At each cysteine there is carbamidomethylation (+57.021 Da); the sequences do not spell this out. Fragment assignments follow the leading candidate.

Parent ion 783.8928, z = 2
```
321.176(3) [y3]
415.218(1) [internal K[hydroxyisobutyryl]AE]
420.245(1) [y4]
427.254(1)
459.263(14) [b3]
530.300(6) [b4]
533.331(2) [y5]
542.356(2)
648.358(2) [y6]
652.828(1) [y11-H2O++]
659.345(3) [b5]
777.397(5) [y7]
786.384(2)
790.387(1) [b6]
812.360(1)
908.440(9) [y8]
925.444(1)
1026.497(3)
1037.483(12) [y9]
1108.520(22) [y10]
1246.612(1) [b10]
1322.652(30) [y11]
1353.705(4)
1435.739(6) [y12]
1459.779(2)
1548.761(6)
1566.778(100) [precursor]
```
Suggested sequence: MLK[hydroxyisobutyryl]AEMEDLVSSK, probability 0.90
Mods: hydroxyisobutyrylation on K3 | Elemental formula: C66H115N15O24S2 | Mass error: +1.9 ppm | Backbone bonds with an ion: 10 of 12 | Protein's organism: Mus musculus | Observed mass: 1565.771 Da

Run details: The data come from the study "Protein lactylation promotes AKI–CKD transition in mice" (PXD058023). Source species: Mus musculus. Recorded for this sample: material: kidney. The peptides result from digestion with trypsin. Acquisition was done on timsTOF Pro. Fragments with a clear isotope pattern were recalculated as singly charged ions.